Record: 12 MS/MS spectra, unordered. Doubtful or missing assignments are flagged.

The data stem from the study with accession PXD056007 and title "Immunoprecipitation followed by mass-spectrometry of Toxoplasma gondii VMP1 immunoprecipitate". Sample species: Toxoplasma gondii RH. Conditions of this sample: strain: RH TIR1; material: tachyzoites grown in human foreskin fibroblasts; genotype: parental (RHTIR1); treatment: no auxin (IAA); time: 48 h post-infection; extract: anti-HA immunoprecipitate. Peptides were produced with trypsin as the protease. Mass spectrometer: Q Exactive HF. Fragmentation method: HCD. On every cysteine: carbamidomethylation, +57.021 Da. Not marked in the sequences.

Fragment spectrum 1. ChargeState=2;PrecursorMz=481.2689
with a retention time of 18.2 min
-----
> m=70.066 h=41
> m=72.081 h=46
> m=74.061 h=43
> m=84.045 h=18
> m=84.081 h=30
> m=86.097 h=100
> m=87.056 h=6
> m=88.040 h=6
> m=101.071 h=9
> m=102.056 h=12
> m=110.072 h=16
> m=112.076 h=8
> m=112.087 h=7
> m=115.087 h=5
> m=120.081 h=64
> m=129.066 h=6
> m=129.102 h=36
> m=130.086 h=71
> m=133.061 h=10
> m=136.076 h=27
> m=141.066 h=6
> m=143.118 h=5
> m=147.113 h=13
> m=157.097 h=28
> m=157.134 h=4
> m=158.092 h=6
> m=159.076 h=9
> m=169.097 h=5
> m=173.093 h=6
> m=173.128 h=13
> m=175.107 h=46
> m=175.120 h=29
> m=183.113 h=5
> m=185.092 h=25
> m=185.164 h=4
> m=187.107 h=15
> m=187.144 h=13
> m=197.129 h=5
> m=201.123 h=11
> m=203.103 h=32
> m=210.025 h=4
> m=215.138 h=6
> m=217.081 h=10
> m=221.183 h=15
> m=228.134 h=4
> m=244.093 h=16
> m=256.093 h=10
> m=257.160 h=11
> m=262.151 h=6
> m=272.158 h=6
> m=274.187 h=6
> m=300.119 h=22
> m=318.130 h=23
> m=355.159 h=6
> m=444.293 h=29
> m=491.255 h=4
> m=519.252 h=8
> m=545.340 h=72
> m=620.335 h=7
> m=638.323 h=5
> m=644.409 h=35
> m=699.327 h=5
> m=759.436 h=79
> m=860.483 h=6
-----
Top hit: TTDKEVIR, probability 0.95
PTMs: none | Precursor error: -0.8 ppm | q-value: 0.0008
Peak assignments: immonium L/I = 86.097, y(6) = 759.436, a(2) = 175.107, immonium V = 72.081, a(1) = 74.061, y(5) = 644.409, b(2) = 203.103, immonium K-NH3 = 84.081, y(1) = 175.120, b(2)-H2O = 185.092, b(3) = 318.130, b(3)-H2O = 300.119, immonium E-H2O = 84.045, immonium E = 102.056, immonium R-NH3 = 112.087, immonium D = 88.040, y(1)-NH3 = 158.092, y(7) = 860.483

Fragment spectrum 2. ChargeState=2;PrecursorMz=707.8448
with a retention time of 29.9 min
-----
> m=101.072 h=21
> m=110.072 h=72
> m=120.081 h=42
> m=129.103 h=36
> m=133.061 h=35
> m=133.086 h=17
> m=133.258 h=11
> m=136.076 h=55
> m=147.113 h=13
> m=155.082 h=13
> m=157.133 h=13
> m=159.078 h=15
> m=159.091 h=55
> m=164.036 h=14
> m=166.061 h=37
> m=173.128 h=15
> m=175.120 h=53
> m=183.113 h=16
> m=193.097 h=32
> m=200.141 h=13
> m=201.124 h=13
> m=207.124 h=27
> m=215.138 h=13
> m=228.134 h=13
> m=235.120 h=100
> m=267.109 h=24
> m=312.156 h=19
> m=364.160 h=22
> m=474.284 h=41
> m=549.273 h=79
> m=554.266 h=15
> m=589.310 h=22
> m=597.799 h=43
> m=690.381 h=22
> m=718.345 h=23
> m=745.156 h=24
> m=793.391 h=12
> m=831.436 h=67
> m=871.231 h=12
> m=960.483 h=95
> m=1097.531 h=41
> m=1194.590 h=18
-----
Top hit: GYPHEIEDIWR, probability 0.99
PTMs: none | Precursor error: +5.2 ppm | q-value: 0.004
Peak assignments: int. PH = 235.120, y(7) = 960.483, y(8)++ = 549.273, immonium H = 110.072, y(6) = 831.436, immonium W = 159.091, immonium Y = 136.076, y(1) = 175.120, y(9)++ = 597.799, y(8) = 1097.531, y(3) = 474.284, a(2) = 193.097, int. PH-CO = 207.124, int. HE = 267.109, y(5) = 718.345, y(4) = 589.310, int. PHE = 364.160, y(9) = 1194.590

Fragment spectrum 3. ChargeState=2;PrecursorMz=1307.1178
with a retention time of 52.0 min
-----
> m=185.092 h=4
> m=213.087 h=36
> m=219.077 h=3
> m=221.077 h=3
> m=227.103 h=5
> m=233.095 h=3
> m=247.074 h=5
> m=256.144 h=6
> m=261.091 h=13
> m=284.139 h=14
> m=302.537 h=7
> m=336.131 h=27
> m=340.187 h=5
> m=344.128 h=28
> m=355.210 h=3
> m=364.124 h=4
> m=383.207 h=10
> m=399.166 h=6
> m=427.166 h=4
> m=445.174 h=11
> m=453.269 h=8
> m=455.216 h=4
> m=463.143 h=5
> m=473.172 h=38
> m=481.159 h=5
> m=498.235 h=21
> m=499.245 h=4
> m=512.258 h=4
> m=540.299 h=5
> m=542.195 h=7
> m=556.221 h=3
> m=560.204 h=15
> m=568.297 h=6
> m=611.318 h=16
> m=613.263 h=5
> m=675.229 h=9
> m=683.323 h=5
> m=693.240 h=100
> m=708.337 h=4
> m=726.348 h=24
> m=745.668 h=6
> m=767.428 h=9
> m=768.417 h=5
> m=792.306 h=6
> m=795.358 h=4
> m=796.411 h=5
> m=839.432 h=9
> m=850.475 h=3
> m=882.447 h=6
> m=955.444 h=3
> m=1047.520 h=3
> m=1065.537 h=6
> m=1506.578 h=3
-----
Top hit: LDPWVDIDPELLSNITVPDMESD, probability 0.90
PTMs: none | Precursor error: +0.3 ppm | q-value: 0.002
Peak assignments: y(6) = 693.240, int. PDME = 473.172, int. PDM = 344.128, b(6) = 726.348, int. DPWV = 498.235, b(5) = 611.318, int. PDMES = 560.204, int. PWV = 383.207, y(6)-H2O = 675.229, b(7) = 839.432, int. PELL = 453.269, y(7) = 792.306, int. DPW = 399.166, y(4) = 481.159, int. PEL = 340.187, y(4)-H2O = 463.143, int. PELLS = 540.299, int. IDPE = 455.216, b(6)-H2O = 708.337, b(4) = 512.258, y(2) = 221.077

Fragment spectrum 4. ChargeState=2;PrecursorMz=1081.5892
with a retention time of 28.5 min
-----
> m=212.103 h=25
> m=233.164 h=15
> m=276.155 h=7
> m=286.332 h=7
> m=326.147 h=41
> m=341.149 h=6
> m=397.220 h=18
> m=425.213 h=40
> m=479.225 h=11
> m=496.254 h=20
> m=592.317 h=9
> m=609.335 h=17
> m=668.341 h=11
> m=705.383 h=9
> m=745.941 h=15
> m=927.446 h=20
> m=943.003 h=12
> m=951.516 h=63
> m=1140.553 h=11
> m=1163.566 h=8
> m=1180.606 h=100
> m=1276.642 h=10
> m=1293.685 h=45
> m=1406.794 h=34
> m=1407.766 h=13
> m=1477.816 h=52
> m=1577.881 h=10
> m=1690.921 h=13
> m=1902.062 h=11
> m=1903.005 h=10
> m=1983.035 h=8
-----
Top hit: FLPNNVAILPRPPGSGQGAEK, probability 0.90
PTMs: none | Precursor error: -0.2 ppm | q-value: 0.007
Peak assignments: y(12) = 1180.606, y(19)++ = 951.516, y(15) = 1477.816, y(13) = 1293.685, int. PNN = 326.147, int. PNNV = 425.213, y(14) = 1406.794, int. PN = 212.103, y(10) = 927.446, int. PNNVA = 496.254, int. PNNVAI = 609.335, a(2) = 233.164, y(17) = 1690.921, y(19)-NH3++ = 943.003, b(6)-NH3 = 668.341, y(13)-NH3 = 1276.642, int. PRPPGS = 592.317, y(12)-NH3 = 1163.566, y(2) = 276.155

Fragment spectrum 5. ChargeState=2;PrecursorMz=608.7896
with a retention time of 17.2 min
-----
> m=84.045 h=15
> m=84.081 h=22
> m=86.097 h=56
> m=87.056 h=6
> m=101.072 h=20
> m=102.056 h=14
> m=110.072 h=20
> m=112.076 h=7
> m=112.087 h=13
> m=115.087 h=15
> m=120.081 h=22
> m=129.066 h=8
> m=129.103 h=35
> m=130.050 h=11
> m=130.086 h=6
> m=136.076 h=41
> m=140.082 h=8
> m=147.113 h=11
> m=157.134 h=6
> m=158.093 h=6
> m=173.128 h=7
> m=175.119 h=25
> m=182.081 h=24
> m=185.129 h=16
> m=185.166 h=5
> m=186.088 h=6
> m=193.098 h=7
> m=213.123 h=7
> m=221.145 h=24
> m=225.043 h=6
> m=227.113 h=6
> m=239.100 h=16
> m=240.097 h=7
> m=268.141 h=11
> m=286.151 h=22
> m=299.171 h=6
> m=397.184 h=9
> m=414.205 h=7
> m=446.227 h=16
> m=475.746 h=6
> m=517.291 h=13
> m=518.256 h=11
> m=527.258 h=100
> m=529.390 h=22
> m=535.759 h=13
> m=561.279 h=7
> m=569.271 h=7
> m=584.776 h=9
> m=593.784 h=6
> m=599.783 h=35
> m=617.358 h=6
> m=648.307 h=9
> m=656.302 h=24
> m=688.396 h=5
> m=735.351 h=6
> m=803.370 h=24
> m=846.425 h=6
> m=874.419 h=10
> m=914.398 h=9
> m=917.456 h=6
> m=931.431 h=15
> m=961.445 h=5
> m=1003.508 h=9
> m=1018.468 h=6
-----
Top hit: ERM(ox)KSSSYGR, probability 0.99
PTMs: oxidation on M3 | Precursor error: -1.6 ppm | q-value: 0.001
Peak assignments: immonium Y = 136.076, precursor-H2O++ = 599.783, y(1) = 175.119, y(6) = 656.302, immonium K-NH3 = 84.081, b(2) = 286.151, immonium E-H2O = 84.045, y(8) = 931.431, a(1) = 102.056, immonium R-NH3 = 112.087, y(9)-NH3++ = 535.759, b(2)-H2O = 268.141, b(5) = 648.307, y(8)-NH3 = 914.398, b(4) = 561.279, y(5) = 569.271, y(1)-NH3 = 158.093, b(6) = 735.351

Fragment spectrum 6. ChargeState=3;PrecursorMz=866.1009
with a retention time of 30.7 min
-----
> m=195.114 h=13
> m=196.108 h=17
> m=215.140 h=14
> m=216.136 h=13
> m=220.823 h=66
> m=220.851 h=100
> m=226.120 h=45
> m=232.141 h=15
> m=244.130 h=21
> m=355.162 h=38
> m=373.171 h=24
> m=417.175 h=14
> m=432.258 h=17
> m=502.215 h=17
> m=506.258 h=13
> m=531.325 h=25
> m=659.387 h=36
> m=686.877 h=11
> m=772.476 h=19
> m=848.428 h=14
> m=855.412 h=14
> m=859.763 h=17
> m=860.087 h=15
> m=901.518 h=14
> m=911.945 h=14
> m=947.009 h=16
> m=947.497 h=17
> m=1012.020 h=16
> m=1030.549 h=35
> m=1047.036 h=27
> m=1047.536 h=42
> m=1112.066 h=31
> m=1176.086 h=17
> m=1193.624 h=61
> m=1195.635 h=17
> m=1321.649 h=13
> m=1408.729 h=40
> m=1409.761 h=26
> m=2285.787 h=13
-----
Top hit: no confident match

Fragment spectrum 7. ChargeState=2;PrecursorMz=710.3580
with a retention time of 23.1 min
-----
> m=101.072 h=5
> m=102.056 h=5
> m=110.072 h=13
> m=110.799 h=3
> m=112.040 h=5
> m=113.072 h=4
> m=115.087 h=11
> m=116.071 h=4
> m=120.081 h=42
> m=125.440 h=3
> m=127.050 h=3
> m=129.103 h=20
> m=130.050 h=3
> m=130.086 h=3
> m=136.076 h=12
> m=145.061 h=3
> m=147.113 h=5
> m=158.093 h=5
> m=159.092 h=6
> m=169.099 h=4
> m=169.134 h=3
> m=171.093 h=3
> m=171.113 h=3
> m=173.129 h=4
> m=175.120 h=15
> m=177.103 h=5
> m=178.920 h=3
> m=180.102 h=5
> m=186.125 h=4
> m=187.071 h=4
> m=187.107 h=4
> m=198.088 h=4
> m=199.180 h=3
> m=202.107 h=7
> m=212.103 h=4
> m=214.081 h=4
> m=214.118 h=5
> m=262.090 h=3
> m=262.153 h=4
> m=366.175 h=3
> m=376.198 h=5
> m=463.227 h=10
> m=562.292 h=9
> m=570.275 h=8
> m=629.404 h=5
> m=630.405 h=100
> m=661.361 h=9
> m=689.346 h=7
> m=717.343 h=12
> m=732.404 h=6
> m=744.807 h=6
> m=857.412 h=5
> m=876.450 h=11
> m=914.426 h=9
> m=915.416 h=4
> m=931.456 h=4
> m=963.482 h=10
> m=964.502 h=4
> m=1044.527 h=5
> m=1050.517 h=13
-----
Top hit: unknown

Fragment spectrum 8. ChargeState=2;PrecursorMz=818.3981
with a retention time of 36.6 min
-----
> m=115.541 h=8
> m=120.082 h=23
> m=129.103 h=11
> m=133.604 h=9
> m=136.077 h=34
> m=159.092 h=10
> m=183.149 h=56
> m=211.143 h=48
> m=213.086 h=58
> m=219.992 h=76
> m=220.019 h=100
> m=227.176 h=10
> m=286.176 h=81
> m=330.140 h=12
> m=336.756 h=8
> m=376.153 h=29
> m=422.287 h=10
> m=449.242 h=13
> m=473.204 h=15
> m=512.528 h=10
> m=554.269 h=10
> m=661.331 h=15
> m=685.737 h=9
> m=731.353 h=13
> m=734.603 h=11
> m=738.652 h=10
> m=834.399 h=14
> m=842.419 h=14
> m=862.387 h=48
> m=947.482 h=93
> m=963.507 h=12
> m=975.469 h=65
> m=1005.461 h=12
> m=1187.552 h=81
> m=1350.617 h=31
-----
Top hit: none found

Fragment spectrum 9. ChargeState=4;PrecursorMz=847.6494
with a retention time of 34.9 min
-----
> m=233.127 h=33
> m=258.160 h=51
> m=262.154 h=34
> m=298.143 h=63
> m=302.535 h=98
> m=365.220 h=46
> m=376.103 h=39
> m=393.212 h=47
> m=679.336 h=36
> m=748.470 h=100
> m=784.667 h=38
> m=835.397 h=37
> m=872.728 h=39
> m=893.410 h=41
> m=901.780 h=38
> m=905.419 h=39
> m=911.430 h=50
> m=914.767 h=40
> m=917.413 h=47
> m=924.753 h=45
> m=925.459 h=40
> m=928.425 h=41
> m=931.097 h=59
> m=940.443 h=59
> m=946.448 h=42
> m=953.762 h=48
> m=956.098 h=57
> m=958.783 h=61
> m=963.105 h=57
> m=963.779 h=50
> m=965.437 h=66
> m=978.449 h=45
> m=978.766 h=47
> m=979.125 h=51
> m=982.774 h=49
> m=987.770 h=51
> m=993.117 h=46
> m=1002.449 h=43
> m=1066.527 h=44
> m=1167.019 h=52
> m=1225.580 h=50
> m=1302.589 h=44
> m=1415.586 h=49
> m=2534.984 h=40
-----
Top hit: no reliable match

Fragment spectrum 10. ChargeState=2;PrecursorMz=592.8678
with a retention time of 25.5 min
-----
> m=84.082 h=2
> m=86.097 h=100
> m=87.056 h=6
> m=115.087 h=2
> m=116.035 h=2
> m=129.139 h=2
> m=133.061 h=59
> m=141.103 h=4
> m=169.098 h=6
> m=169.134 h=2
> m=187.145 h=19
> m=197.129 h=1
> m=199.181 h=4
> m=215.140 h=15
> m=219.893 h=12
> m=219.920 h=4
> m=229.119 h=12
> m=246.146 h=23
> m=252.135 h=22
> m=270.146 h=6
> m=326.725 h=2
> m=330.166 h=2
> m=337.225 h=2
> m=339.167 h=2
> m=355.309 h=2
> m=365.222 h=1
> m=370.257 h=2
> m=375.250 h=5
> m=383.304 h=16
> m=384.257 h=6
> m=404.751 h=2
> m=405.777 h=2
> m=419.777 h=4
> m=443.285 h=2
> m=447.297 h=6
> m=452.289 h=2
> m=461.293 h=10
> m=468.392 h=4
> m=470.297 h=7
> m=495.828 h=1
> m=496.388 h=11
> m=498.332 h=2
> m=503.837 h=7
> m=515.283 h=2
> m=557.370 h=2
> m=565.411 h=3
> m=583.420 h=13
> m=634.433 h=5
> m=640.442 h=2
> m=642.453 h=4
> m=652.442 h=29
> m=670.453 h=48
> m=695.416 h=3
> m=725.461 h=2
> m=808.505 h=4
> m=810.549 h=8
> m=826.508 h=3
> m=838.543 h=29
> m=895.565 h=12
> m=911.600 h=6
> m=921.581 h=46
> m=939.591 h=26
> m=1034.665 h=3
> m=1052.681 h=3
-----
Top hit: unknown

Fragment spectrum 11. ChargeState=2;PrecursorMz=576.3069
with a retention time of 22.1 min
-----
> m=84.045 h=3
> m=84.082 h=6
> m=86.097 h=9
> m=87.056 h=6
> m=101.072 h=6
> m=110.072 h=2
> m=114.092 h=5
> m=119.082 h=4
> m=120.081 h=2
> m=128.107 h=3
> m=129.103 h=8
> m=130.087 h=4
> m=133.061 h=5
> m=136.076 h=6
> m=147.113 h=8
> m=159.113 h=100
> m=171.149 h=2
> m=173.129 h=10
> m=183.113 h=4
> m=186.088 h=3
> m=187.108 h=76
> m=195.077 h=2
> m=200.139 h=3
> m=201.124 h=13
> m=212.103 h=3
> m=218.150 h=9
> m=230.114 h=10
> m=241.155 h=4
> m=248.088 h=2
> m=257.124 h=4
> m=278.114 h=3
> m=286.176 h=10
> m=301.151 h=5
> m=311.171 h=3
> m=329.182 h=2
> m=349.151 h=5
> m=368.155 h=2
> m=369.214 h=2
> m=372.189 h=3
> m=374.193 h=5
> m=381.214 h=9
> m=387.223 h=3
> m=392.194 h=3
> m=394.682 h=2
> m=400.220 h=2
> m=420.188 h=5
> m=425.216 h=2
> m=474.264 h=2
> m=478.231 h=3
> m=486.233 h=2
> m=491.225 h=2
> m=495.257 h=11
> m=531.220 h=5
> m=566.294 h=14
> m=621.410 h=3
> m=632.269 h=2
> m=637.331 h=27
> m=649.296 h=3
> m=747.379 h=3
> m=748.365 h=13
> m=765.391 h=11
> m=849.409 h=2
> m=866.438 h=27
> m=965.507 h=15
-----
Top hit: unidentified

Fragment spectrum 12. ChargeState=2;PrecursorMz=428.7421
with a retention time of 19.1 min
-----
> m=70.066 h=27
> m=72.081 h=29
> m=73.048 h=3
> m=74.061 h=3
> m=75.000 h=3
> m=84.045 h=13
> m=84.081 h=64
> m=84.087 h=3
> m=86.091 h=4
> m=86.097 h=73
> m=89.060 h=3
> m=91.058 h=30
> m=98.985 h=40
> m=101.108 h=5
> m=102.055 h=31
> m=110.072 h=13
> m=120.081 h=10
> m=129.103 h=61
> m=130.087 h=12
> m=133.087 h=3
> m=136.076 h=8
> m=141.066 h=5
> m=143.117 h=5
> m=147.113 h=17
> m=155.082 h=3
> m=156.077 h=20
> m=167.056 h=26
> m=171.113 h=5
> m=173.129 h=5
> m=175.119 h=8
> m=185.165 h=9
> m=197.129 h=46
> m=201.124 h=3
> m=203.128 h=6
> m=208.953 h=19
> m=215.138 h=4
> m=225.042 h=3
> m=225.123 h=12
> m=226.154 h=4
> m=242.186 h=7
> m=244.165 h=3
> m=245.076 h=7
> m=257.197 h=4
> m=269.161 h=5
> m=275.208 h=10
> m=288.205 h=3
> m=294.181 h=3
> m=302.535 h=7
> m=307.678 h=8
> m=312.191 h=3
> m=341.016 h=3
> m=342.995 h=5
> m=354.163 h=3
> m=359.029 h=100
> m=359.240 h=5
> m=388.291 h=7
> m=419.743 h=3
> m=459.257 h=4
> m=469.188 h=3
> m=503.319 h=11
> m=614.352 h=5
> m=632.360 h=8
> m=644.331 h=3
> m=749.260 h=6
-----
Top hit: (pyro)-QLEDLKK, probability 0.80
Peak assignments: immonium L/I = 86.097, immonium K-NH3 = 84.081, y(1)-H2O = 129.103, a(2) = 197.129, immonium E = 102.055, y(1) = 147.113, a(1) = 84.045, b(2) = 225.123, y(1)-NH3 = 130.087, y(4) = 503.319, y(2) = 275.208, y(5) = 632.360, y(5)-H2O++ = 307.678, y(3) = 388.291, y(5)-H2O = 614.352, immonium K = 101.108, y(2)-H2O = 257.197, precursor-H2O++ = 419.743, b(4) = 469.188, b(3) = 354.163